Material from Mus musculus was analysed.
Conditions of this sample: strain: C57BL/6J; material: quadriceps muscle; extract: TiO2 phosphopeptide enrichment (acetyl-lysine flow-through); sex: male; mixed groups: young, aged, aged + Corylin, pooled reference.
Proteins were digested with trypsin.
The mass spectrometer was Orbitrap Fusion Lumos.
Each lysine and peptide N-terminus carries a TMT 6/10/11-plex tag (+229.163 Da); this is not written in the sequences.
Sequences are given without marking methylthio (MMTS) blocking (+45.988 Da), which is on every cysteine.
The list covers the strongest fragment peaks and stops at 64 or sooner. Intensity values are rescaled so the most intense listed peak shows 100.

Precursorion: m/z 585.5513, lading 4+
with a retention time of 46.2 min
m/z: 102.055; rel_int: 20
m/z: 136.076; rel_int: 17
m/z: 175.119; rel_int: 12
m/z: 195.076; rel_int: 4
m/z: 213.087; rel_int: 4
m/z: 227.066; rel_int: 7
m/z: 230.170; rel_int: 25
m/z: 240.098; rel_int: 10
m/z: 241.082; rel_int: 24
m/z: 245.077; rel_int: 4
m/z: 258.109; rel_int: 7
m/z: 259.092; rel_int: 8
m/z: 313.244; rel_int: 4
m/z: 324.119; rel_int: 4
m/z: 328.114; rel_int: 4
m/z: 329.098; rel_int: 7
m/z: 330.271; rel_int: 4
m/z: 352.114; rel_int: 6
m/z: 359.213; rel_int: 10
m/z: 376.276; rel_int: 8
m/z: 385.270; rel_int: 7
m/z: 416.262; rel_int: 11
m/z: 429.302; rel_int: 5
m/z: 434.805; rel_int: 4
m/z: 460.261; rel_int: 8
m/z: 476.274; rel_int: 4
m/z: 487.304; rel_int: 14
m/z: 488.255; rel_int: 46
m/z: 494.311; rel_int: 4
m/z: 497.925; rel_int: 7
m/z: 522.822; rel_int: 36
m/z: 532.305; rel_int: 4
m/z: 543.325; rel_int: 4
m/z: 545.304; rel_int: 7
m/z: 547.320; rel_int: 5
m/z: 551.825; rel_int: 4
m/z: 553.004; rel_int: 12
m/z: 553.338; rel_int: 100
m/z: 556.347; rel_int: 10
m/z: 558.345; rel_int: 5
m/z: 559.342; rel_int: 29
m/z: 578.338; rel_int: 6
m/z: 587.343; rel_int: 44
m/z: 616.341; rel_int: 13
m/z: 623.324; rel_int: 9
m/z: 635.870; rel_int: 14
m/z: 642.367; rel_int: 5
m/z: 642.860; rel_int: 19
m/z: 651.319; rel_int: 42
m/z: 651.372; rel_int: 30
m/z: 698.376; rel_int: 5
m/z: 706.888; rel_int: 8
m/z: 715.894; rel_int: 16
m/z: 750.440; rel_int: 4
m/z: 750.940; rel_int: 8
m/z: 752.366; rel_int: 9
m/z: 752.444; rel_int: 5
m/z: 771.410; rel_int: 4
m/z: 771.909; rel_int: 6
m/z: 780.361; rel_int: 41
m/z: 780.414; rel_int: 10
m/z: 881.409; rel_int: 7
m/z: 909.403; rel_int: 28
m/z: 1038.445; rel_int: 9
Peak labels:
* 175.119 = y1 +R
* 416.262 = y3 +LQ
* 545.304 = y4 +E
* 616.341 = y5 +A
* 487.304 = y6++ +K
* 522.822 = y7++ +A
* 587.343 = y8++ +E
* 651.372 = y9++ +Q
* 715.894 = y10++ +E
* 780.414 = y11++ +E
* 359.213 = b1 +E
* 488.255 = b2 +Q[Deamidated]
* 651.319 = b3 +Y
* 780.361 = b4 +E
* 909.403 = b5 +E
* 1038.445 = b6 +E
* 578.338 = y8-H2O++
* 642.367 = y9-H2O++
* 642.860 = y9-NH3++
* 706.888 = y10-H2O++
* 771.410 = y11-H2O++
* 771.909 = y11-NH3++
* 460.261 = a2
* 623.324 = a3
* 752.366 = a4
* 881.409 = a5
* 240.098 = int EQ-H2O
* 241.082 = int EE-H2O
* 258.109 = int EQ
* 259.092 = int EE
* 429.302 = int AK
* 558.345 = int EAK
* 102.055 = imm(E)
* 136.076 = imm(Y)
* 230.170 = intact tag
Peptide matches:
1) EQ[Deamidated]YEEEQEAKAELQR (confidence 99%)
PTMs: deamidation on Q2
Chemical formula: C94[13C]8H161N23[15N]2O37
Monoisotopic mass: 2338.1694 Da
Mass error: +2.8 ppm
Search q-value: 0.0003
Order not shown by the fragments: L13-Q14